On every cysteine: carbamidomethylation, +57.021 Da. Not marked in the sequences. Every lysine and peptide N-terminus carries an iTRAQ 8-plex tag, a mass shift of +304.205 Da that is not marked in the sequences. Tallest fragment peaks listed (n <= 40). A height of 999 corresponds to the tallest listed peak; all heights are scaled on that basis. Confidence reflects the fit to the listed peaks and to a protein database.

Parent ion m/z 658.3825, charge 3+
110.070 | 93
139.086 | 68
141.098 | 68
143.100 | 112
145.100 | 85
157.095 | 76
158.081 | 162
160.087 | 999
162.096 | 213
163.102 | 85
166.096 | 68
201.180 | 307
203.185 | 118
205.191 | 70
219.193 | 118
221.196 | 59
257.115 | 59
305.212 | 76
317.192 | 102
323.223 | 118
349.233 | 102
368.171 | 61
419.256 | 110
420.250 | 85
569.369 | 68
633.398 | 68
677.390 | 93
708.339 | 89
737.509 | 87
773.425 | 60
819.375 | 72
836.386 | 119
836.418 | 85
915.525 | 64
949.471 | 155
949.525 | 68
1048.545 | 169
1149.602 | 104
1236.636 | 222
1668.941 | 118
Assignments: {"708.34": "y5", "836.39": "y6 +Q", "949.47": "y7 +L", "1048.55": "y8 +V", "1149.60": "y9 +T", "1236.64": "y10 +S", "737.51": "b1 +K", "569.37": "b5^2+", "633.40": "b6^2+ +Q", "819.38": "y6-NH3", "305.21": "tag ion"}
Likeliest peptide: KSTVLQQQYNR - secure, 99%
Elemental formula: C72[13C]14H145N25[15N]2O25; Calculated mass: 1972.1315 Da; Explained intensity: 24%; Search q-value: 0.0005; From protein: Talin-1 (Tln1, P26039); Location: 428-438; Observed mass: 1972.126 Da

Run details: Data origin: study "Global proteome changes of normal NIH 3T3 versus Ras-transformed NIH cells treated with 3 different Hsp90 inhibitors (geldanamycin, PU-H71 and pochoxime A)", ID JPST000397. The specimen is from Mus musculus. Proteins were proteolysed with trypsin. Spectrometer: TripleTOF 5600.